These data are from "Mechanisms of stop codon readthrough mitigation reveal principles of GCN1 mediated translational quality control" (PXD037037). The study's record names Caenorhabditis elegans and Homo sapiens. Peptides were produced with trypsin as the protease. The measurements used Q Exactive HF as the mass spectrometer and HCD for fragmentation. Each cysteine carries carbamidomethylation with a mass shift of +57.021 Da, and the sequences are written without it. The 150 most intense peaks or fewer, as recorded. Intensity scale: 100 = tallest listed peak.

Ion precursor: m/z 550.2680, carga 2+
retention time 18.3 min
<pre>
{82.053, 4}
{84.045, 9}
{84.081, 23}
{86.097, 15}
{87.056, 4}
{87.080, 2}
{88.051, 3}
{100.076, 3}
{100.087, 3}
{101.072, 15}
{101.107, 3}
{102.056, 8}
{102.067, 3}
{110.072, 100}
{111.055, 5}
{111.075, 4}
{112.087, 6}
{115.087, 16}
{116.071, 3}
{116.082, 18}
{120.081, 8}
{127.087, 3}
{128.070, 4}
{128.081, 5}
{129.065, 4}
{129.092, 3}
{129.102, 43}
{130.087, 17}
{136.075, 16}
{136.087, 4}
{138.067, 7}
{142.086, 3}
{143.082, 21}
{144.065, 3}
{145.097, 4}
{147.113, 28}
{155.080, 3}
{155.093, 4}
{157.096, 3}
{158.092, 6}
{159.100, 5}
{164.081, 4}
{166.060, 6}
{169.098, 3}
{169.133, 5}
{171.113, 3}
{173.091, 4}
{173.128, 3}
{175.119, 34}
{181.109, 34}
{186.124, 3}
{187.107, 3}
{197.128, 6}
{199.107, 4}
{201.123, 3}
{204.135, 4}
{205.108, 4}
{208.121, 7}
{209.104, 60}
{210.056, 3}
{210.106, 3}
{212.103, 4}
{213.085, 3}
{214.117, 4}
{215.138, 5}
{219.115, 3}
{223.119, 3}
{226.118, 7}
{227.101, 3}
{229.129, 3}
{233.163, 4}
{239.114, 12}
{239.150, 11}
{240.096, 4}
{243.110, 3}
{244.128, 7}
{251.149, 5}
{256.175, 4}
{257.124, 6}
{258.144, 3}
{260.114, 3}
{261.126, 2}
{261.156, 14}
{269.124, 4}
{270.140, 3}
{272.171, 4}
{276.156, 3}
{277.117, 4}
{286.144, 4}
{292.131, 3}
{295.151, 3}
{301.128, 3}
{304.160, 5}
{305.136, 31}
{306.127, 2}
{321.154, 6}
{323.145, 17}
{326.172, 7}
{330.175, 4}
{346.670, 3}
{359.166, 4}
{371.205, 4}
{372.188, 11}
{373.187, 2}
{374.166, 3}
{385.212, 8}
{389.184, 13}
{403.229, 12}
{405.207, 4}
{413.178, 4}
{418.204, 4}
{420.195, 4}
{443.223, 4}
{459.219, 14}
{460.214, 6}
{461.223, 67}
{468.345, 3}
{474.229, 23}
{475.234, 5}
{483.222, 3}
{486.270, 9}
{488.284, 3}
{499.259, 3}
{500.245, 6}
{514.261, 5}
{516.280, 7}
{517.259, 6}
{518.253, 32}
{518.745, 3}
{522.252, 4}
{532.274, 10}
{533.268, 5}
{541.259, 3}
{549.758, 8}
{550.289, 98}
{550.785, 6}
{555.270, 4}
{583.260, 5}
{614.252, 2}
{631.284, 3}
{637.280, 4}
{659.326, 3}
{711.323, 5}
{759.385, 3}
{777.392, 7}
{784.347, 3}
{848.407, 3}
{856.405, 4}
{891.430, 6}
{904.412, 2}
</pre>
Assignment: HANP(ox)FQQNK
Posterior probability: 0.75
Other contenders: something unlisted (confidence 0.25)
Labelled peaks:
m/z 84.045: Imm-Q-17
m/z 84.081: Imm-K-17
m/z 87.056: Imm-N
m/z 101.072: Imm-Q
m/z 101.107: Imm-K
m/z 110.072: Imm-H
m/z 111.075: Imm-H isotope
m/z 120.081: Imm-F
m/z 129.102: y1-18
m/z 130.087: y1-17
m/z 147.113: y1
m/z 181.109: a2
m/z 209.104: b2
m/z 210.106: b2 isotope
m/z 244.128: y2-17
m/z 261.156: y2
m/z 292.131: b5^2+
m/z 295.151: a3
m/z 305.136: b3-18
m/z 323.145: b3
m/z 371.205: y3-18
m/z 372.188: y3-17
m/z 389.184: internal P(ox)FQ
m/z 420.195: b7^2+
m/z 499.259: y4-18
m/z 500.245: y4-17
m/z 541.259: prec-18^2+
m/z 555.270: a5
m/z 583.260: b5
m/z 631.284: internal P(ox)FQQN
m/z 711.323: b6
m/z 777.392: y6
m/z 891.430: y7